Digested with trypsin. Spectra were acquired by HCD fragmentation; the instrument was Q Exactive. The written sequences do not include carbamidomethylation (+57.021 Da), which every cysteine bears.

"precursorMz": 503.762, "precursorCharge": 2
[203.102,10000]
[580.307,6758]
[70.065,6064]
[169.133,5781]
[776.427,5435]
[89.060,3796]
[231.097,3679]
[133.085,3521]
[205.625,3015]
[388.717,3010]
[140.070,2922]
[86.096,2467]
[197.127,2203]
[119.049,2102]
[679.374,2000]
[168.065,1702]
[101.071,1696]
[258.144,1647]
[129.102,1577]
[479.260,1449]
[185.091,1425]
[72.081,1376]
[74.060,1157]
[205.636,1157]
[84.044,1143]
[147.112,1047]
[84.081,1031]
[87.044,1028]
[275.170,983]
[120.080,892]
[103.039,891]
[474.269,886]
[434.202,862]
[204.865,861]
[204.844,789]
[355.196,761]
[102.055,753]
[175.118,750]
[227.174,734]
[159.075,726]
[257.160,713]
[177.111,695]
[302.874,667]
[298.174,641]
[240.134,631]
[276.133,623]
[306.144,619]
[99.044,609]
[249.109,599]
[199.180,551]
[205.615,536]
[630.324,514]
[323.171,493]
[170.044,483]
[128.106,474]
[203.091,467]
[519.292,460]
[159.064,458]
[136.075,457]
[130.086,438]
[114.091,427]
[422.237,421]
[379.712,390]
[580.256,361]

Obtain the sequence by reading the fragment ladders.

Neutral mass 1005.509 Da (precursor m/z 503.762, 2+).

y series, C-terminal end first, starting from the mass of water plus a proton (19.018):
y1 147.112: +128.094 = K
y2 275.170: +128.058 = Q
y3 422.237: +147.067 = F
y4 479.260: +57.023 = G
y5 580.307: +101.047 = T
y6 679.374: +99.067 = V
y7 776.427: +97.053 = P
Last y ion to MH+: 230.09 = possibly E + T, or M + V (order not shown)

That gives <gap 230.09>PVTGFQK; these steps do not settle the rest.

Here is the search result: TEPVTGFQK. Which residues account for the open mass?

TE weighs 230.090, for the gap of 230.09.
Calculated mass 1005.513 Da; observed 1005.509 Da.

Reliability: confident
Fragment matches:
ion	m/z
imm P	70.065
imm V	72.081
a1+	74.060
imm E-H2O	84.044
imm K-NH3	84.081
imm Q	101.071
imm E	102.055
imm F	120.080
y1-H2O+	129.102
y1-NH3+	130.086
y1+	147.112
internal TG	159.075
internal PV-CO	169.133
internal PV	197.127
a2+	203.102
b2+	231.097
y4++	240.134
y2-H2O+	257.160
y2-NH3+	258.144
y2+	275.170
internal FQ	276.133
internal PVT	298.174
internal TGF	306.144
internal PVTG	355.196
y7-H2O++	379.712
y7++	388.717
y3+	422.237
internal TGFQ	434.202
y4+	479.260
y5+	580.307
internal PVTGFQ	630.324
y6+	679.374
y7+	776.427